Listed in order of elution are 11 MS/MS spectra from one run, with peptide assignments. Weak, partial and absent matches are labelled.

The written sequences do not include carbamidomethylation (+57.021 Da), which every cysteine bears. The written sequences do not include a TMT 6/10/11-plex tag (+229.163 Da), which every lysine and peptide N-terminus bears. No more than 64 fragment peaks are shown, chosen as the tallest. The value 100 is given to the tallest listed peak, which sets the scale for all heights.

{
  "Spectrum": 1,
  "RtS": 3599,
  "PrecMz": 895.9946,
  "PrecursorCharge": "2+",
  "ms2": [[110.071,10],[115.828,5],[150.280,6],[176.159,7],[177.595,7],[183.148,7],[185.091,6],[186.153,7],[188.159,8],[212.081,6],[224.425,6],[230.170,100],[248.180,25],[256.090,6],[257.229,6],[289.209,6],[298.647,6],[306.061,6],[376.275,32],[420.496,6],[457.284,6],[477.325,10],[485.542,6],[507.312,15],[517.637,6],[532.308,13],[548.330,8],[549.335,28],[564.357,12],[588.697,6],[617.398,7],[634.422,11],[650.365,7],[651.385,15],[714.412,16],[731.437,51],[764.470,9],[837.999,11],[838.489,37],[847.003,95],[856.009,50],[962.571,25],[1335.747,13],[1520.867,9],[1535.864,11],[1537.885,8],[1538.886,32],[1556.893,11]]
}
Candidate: YRLS[Phospho]PTLSSTK
How sure: 99%
Mods: phosphorylation on S4 | Molecular formula: C71[13C]8H134N17[15N]2O25P | Theoretical neutral mass: 1789.9745 Da | Precursor mass error: +0.1 ppm | Explained intensity: 50% | Backbone bonds with an ion: 7 of 10 | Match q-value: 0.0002
Labelled peaks:
376.28 y1 +K
477.33 y2 +T
564.36 y3 +S
651.39 y4 +S
764.47 y5 +L
962.57 y7 +PT
549.34 b2 +YR
532.31 b2-NH3
731.44 b4-H3PO4
634.42 a3
847.00 parent-H3PO4^2
230.17 whole tag

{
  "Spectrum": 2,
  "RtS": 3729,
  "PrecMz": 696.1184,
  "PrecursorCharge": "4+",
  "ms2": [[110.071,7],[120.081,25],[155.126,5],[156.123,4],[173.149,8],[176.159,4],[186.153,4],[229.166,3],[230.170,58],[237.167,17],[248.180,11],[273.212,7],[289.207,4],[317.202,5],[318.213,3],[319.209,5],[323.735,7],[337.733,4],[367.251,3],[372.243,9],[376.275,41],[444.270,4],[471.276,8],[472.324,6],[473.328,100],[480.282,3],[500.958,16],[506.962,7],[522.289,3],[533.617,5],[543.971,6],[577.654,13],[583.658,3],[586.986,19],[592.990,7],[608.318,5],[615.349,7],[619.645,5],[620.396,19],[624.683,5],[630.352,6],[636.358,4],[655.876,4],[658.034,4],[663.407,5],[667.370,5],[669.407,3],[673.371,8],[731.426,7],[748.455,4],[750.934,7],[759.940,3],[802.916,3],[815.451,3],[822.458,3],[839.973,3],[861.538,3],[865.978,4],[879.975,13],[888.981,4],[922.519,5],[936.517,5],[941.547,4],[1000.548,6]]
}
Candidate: SKS[Phospho]M[Oxidation]DKSDEELQFPK
How sure: 90%
Mods: phosphorylation on S3 and oxidation on M4 | Molecular formula: C107[13C]16H202N23[15N]4O40PS | Theoretical neutral mass: 2780.4479 Da | Precursor mass error: -1.2 ppm | Explained intensity: 51% | Backbone bonds with an ion: 8 of 14
Labelled peaks:
376.28 y1 +K
473.33 y2 +P
237.17 y2^2
620.40 y3 +F
748.46 y4 +Q
861.54 y5 +L
839.97 y10^2
317.20 b1 +S
337.73 b2^2 +K
731.43 y4-NH3
888.98 y11-NH3^2
372.24 b3-H3PO4^2
289.21 a1
120.08 F immonium
230.17 whole tag

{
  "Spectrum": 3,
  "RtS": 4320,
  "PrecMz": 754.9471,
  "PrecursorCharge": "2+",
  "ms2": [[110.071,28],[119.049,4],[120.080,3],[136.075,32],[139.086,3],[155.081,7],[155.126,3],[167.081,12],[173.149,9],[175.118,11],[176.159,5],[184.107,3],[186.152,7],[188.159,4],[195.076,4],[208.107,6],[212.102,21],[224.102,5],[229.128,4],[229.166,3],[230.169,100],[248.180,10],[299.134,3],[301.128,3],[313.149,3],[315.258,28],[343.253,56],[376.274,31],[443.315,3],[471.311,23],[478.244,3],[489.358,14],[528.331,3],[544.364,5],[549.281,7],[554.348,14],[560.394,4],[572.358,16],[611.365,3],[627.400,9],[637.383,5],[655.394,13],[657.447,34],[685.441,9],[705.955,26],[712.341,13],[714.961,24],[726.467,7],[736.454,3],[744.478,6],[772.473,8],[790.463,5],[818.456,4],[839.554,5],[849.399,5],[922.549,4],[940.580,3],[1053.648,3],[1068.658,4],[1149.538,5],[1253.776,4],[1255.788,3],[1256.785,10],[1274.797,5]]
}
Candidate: LQTLS[Phospho]PALK
How sure: 99%
Mods: phosphorylation on S5 | Molecular formula: C60[13C]8H120N13[15N]2O20P | Theoretical neutral mass: 1507.8781 Da | Precursor mass error: +1.0 ppm | Explained intensity: 53% | Backbone bonds with an ion: 8 of 8
Labelled peaks:
376.27 y1 +K
489.36 y2 +L
560.39 y3 +A
657.45 y4 +P
343.25 b1 +L
471.31 b2 +Q
572.36 b3 +T
685.44 b4 +L
726.47 y5-H3PO4
839.55 y6-H3PO4
1068.66 y8-H3PO4
554.35 b3-H2O
922.55 b7-H3PO4
315.26 a1
443.32 a2
544.36 a3
705.96 parent-H3PO4^2
230.17 whole tag

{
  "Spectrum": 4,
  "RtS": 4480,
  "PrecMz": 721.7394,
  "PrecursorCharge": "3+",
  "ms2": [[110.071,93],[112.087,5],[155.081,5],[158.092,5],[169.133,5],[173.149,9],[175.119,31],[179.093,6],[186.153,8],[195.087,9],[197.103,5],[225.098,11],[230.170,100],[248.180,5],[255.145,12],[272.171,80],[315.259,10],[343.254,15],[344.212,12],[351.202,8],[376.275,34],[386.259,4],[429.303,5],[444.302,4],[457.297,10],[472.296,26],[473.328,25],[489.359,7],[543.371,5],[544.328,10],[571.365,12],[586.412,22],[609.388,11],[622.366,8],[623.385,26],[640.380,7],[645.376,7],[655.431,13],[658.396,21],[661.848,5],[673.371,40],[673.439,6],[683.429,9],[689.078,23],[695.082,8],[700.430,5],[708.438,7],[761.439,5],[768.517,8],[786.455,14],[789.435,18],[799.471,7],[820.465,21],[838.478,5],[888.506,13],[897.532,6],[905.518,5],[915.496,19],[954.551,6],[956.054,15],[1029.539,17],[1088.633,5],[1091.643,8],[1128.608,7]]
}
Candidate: LEVSMVKPTPGLT[Phospho]PR
How sure: 95%
Close rivals: LEVSMVKPT[Phospho]PGLTPR, probability 5%
Localization is not certain.
Mods: phosphorylation on T13 | Molecular formula: C88[13C]8H166N21[15N]2O28PS | Theoretical neutral mass: 2162.1940 Da | Precursor mass error: +1.1 ppm | Explained intensity: 49% | Backbone bonds with an ion: 10 of 14
Labelled peaks under the best match:
175.12 y1 +R
272.17 y2 +P
343.25 b1 +L
472.30 b2 +E
571.37 b3 +V
658.40 b4 +S
789.44 b5 +M
888.51 b6 +V
623.39 b7^2 +K
799.47 b11^2
158.09 y1-NH3
255.15 y2-NH3
622.37 y6-H3PO4
820.47 y8-H3PO4
640.38 b4-H2O
897.53 b13-H3PO4^2
315.26 a1
444.30 a2
543.37 a3
761.44 a5
689.08 parent-H3PO4^3
655.43 int VKPT
112.09 R-NH3 immonium
230.17 whole tag

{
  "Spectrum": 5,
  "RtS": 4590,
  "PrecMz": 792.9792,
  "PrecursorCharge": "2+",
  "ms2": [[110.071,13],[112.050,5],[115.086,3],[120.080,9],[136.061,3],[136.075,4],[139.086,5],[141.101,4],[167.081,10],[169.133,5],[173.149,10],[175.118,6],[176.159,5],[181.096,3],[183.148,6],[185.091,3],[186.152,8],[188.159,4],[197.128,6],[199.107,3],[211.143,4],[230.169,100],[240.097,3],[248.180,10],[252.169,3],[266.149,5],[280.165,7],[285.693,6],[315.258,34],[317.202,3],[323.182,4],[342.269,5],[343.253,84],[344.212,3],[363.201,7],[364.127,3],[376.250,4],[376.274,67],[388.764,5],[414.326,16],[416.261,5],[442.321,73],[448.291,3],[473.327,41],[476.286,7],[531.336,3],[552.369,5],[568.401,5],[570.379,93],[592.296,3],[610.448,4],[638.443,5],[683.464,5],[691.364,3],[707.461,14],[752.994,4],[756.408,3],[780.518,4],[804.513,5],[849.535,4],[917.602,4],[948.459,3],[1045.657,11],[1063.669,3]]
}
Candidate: LVPVS[Phospho]PLPPK
How sure: 99%
Mods: phosphorylation on S5 | Molecular formula: C67[13C]8H128N13[15N]2O19P | Theoretical neutral mass: 1583.9458 Da | Precursor mass error: -1.2 ppm | Explained intensity: 74% | Backbone bonds with an ion: 8 of 9 | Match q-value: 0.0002
Labelled peaks:
376.27 y1 +K
473.33 y2 +P
570.38 y3 +P
683.46 y4 +L
780.52 y5 +P
343.25 b1 +L
442.32 b2 +V
638.44 b4 +PV
552.37 y3-H2O
849.54 y6-H3PO4
1045.66 y8-H3PO4
707.46 b5-H3PO4
804.51 b6-H3PO4
917.60 b7-H3PO4
315.26 a1
414.33 a2
610.45 a4
169.13 int VP-CO
183.15 int PL-CO
197.13 int VP
211.14 int PL
364.13 int PVS[Phospho]
230.17 whole tag

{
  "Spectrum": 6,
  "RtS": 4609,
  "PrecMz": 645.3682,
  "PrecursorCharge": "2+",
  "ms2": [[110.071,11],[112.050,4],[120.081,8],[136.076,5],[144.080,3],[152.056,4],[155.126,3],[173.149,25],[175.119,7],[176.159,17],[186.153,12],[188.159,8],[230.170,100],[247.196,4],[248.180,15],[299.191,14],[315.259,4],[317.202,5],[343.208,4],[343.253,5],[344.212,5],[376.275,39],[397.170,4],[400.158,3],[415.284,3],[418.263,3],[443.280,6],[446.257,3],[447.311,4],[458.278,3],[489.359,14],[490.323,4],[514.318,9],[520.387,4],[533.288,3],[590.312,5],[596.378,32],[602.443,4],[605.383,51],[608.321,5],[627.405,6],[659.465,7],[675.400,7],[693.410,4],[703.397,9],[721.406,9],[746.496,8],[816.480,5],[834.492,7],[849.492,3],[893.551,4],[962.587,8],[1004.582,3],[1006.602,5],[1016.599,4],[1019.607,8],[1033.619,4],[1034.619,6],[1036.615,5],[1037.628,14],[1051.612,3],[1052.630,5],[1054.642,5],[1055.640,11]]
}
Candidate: S[Phospho]FSGLIK
How sure: 99%
Mods: phosphorylation on S1 | Molecular formula: C51[13C]8H99N10[15N]2O17P | Theoretical neutral mass: 1288.7198 Da | Precursor mass error: +1.6 ppm | Explained intensity: 39% | Backbone bonds with an ion: 6 of 6 | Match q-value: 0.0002
Labelled peaks:
376.28 y1 +K
489.36 y2 +I
602.44 y3 +L
659.47 y4 +G
746.50 y5 +S
397.17 b1 +S[Phospho]
446.26 b2-H3PO4
533.29 b3-H3PO4
590.31 b4-H3PO4
703.40 b5-H3PO4
816.48 b6-H3PO4
596.38 parent-H3PO4^2
120.08 F immonium
230.17 whole tag

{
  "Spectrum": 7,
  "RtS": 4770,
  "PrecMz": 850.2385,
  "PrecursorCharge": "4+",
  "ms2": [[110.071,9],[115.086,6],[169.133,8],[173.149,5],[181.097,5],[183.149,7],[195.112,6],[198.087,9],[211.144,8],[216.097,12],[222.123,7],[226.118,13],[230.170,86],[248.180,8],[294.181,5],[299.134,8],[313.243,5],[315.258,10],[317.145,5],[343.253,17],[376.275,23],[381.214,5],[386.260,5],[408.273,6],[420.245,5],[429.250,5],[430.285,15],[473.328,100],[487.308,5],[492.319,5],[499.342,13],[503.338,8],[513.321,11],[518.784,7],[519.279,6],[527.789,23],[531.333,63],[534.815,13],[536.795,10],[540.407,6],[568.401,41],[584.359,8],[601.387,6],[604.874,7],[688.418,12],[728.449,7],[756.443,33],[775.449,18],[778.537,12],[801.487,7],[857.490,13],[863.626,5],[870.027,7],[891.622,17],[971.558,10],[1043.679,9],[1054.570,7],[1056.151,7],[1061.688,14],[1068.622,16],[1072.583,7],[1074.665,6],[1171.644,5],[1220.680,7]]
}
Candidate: ISTPQTNTVPIKPLIST[Phospho]PPVSSQPK
How sure: 70%
Close rivals: ISTPQTNTVPIKPLIS[Phospho]TPPVSSQPK, probability 30%
Localization is not certain.
Labelled peaks under the best match:
376.28 y1 +K
473.33 y2 +P
601.39 y3 +Q
688.42 y4 +S
775.45 y5 +S
1068.62 y8 +PPV
534.82 y8^2
343.25 b1 +I
430.29 b2 +S
531.33 b3 +T
756.44 b5 +PQ
857.49 b6 +T
1072.58 b8 +NT
1171.64 b9 +V
870.03 b12^2 +PIK
584.36 y3-NH3
429.25 y6-NH3^2
513.32 b3-H2O
1054.57 b8-H2O
315.26 a1
503.34 a3
728.45 a5
183.15 int PI-CO
195.11 int PP
198.09 int TN-H2O
211.14 int PI
216.10 int TN
226.12 int PQ
294.18 int PPV
299.13 int TNT-H2O
317.15 int TNT
381.21 int PPVS
568.40 int PIK
778.54 int PIKPL
891.62 int PIKPLI
230.17 whole tag

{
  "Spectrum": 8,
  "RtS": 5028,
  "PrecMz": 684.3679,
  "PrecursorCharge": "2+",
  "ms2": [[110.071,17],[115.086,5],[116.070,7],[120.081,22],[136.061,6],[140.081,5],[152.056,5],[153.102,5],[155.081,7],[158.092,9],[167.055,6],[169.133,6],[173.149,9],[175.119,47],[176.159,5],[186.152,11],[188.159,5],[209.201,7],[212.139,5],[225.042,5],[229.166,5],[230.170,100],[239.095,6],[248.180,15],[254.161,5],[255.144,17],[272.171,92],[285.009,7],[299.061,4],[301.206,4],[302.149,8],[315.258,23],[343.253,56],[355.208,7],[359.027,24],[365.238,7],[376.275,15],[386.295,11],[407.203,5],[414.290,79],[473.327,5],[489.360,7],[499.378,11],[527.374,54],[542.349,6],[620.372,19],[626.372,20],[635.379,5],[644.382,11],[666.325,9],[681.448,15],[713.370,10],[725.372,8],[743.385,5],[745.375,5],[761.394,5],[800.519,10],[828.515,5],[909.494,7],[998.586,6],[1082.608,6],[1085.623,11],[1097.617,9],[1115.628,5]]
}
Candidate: LALPGFST[Phospho]PR
How sure: 98%
Mods: phosphorylation on T8 | Molecular formula: C57[13C]4H100N14[15N]O18P | Theoretical neutral mass: 1366.7213 Da | Precursor mass error: -0.0 ppm | Explained intensity: 63% | Backbone bonds with an ion: 7 of 9 | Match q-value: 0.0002
Labelled peaks:
175.12 y1 +R
272.17 y2 +P
343.25 b1 +L
414.29 b2 +A
527.37 b3 +L
681.45 b5 +PG
828.52 b6 +F
158.09 y1-NH3
254.16 y2-H2O
255.14 y2-NH3
355.21 y3-H3PO4
743.39 y7-H3PO4
998.59 b8-H3PO4
315.26 a1
386.30 a2
499.38 a3
800.52 a6
635.38 parent-H3PO4^2
155.08 int PG
302.15 int PGF
120.08 F immonium
230.17 whole tag

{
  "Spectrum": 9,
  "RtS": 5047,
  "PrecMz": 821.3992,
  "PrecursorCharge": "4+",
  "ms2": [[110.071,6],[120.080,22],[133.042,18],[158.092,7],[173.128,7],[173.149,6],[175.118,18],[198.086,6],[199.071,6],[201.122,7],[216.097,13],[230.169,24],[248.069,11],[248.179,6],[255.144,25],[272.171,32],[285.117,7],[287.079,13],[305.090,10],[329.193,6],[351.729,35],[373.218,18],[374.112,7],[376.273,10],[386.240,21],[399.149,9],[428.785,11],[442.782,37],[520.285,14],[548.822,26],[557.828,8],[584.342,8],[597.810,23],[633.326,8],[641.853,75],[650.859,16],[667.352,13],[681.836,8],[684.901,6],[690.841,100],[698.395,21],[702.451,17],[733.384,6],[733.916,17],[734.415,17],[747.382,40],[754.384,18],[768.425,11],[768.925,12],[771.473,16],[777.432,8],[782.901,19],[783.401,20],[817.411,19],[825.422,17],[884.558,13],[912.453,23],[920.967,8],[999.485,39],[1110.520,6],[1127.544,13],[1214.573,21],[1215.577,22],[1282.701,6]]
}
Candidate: KDS[Phospho]LPDADLASCGSLSQSSASFFTPR
How sure: 99%
Mods: phosphorylation on S3 | Molecular formula: C132[13C]8H223N34[15N]2O50PS | Theoretical neutral mass: 3281.5681 Da | Precursor mass error: -0.1 ppm | Explained intensity: 88% | Backbone bonds with an ion: 17 of 25
Labelled peaks:
175.12 y1 +R
272.17 y2 +P
373.22 y3 +T
520.29 y4 +F
667.35 y5 +F
754.38 y6 +S
825.42 y7 +A
912.45 y8 +S
999.49 y9 +S
1127.54 y10 +Q
1214.57 y11 +S
702.45 b2 +KD
351.73 b2^2
597.81 b6^2
633.33 b7^2 +A
690.84 b8^2 +D
747.38 b9^2 +L
782.90 b10^2 +A
158.09 y1-NH3
255.14 y2-NH3
1110.52 y10-NH3
771.47 b3-H3PO4
386.24 b3-H3PO4^2
884.56 b4-H3PO4
442.78 b4-H3PO4^2
548.82 b6-H3PO4^2
584.34 b7-H3PO4^2
1282.70 b8-H3PO4
641.85 b8-H3PO4^2
681.84 b8-H2O^2
698.40 b9-H3PO4^2
733.92 b10-H3PO4^2
777.43 b11-H3PO4^2
817.41 b11-H2O^2
173.13 int SL-CO
198.09 int SQ-H2O
201.12 int SL
216.10 int SQ
248.07 int SC
287.08 int SCG-H2O
305.09 int SCG
399.15 int PDAD
120.08 F immonium
133.04 C(cam) immonium
230.17 whole tag
734.42 b10-H3PO4^2 isotope
783.40 b10^2 isotope
1215.58 y11 isotope

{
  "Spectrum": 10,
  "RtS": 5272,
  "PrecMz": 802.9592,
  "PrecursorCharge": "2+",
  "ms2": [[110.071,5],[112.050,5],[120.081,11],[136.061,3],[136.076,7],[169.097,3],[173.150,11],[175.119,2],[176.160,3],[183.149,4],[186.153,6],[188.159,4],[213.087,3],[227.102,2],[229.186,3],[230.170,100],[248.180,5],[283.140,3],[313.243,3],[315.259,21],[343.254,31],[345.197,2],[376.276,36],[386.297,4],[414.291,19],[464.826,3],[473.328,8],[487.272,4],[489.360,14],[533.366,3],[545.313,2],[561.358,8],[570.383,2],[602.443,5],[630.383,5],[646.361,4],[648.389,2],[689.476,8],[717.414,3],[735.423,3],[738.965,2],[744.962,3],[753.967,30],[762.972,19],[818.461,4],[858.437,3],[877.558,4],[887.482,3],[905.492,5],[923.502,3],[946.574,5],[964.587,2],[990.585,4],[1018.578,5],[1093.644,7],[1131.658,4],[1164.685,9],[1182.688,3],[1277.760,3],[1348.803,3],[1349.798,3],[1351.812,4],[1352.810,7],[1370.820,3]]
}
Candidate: IAFSST[Phospho]SLLK
How sure: 65%
Close rivals: IAFS[Phospho]STSLLK, probability 25%; IAFSS[Phospho]TSLLK, probability 10%
Localization is not certain.
Labelled peaks under the best match:
376.28 y1 +K
489.36 y2 +L
602.44 y3 +L
689.48 y4 +S
343.25 b1 +I
414.29 b2 +A
561.36 b3 +F
648.39 b4 +S
735.42 b5 +S
946.57 y7-H3PO4
1093.64 y8-H3PO4
1164.69 y9-H3PO4
630.38 b4-H2O
717.41 b5-H2O
818.46 b6-H3PO4
905.49 b7-H3PO4
1018.58 b8-H3PO4
1131.66 b9-H3PO4
315.26 a1
386.30 a2
533.37 a3
753.97 parent-H3PO4^2
120.08 F immonium
230.17 whole tag

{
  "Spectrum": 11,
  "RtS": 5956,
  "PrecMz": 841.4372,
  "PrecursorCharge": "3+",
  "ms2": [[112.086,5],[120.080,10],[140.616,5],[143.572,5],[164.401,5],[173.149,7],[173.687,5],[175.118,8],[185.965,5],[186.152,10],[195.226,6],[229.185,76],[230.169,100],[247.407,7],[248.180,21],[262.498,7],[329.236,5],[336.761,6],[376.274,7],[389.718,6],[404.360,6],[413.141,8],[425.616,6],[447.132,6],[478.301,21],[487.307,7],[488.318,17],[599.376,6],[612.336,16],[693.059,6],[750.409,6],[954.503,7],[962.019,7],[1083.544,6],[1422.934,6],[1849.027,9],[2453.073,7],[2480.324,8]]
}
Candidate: KIS[Phospho]ADTIGDEGFFDLLSR
How sure: 70%
Close rivals: KISADT[Phospho]IGDEGFFDLLSR, probability 15%
Localization is not certain.
Labelled peaks under the best match:
175.12 y1 +R
488.32 y4 +LLS
750.41 y6 +FD
954.50 y8 +GF
1083.54 y9 +E
478.30 b5-H3PO4^2
112.09 R-NH3 immonium
120.08 F immonium
230.17 whole tag

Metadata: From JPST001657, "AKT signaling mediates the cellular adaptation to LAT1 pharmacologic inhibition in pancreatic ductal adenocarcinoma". The sample is from Homo sapiens. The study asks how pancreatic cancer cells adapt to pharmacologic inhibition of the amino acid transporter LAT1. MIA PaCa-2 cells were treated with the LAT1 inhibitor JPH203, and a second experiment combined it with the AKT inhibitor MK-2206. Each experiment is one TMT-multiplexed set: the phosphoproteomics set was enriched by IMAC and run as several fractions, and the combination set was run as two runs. Cell lysates digested, labelled with tandem mass tags, phosphopeptides enriched by immobilized metal affinity chromatography (stepwise elution fractions); LC-MS/MS on a Q Exactive with MS2-based TMT quantitation. Proteins were cut into peptides with trypsin. Analysis was carried out on Q Exactive.